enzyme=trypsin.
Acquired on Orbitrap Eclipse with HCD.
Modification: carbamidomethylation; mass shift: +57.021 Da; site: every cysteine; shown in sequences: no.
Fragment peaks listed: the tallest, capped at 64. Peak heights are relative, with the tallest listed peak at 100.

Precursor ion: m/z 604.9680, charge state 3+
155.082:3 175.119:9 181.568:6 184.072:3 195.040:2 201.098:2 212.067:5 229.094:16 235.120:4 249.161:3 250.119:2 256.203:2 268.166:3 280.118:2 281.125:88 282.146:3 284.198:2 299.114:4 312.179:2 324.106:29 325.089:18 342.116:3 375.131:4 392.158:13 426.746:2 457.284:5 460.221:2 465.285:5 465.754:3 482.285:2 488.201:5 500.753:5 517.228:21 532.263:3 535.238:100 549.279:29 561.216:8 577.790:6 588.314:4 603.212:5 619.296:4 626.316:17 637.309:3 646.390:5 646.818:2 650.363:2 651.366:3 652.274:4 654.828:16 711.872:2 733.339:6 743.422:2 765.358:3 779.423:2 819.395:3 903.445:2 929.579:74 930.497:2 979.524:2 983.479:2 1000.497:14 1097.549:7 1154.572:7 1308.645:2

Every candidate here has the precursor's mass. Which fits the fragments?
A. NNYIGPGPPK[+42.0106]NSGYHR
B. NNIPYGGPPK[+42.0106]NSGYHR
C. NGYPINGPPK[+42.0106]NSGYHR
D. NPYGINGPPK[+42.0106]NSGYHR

A (NNYIGPGPPK[+42.0106]NSGYHR). Number of matched b and y ions: 17 for A, 13 for B, 12 for C and 12 for D.

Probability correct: 99%
Labelled peaks: 175.119 -> y1 | 201.098 -> a2 | 212.067 -> b2-NH3 | 229.094 -> b2 | 268.166 -> IGP internal | 312.179 -> y2 | 375.131 -> b3-NH3 | 392.158 -> b3 | 500.753 -> y8++ | 532.263 -> y4 | 549.279 -> y9++ | 577.790 -> y10++ | 619.296 -> y5 | 626.316 -> y11++ | 654.828 -> y12++ | 733.339 -> y6 | 903.445 -> y7 | 983.479 -> y8-NH3 | 1000.497 -> y8 | 1097.549 -> y9 | 1154.572 -> y10 | 1308.645 -> y12